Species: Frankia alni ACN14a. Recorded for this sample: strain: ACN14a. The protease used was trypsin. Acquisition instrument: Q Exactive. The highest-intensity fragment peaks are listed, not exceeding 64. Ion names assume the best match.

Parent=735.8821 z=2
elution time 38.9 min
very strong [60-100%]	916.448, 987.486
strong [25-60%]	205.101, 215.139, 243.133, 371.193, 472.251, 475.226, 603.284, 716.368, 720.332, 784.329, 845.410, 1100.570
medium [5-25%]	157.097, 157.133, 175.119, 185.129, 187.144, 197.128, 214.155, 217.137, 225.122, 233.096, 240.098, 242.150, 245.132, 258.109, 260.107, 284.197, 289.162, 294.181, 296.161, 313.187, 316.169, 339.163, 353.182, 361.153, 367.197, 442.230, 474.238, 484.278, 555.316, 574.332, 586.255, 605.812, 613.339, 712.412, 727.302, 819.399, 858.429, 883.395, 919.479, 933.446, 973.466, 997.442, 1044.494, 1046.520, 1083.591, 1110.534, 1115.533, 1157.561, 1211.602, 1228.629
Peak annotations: {"y1": 175.119, "y3": 289.162, "y5": 475.226, "y6": 603.284, "y7": 716.368, "y8": 845.410, "y9": 916.448, "y10": 987.486, "y11": 1100.570, "y12": 1228.629, "b2": 243.133, "b3": 371.193, "b4": 484.278, "b5": 555.316, "y6-NH3": 586.255, "y12-NH3": 1211.602, "y12-H2O++": 605.812, "b2-H2O": 225.122, "b3-H2O": 353.182, "a2": 215.139, "int(LA-CO)": 157.133, "int(LA)": 185.129, "int(QL-CO)": 214.155, "int(EQ-H2O)": 240.098, "int(QL)": 242.150, "int(EQ)": 258.109, "int(QLA)": 313.187, "int(EQLA)": 442.230}
What it could be:
* LEQLAAEIQGEGGR - very high
Formula: C61H103N19O23
Calculated monoisotopic mass: 1469.7474 Da
Error: +1.5 ppm
Matched intensity: 61%
Backbone bonds with an ion: 10 of 13
Neutral mass: 1469.750 Da
Order not shown by the fragments: L1-E2, G10-E11
Likely co-fragmented peptide: MLAAGTNVVAGVNPR [z=2] - b2 245.132, b3 316.169, y6 613.339, y7 712.412, y11 1083.591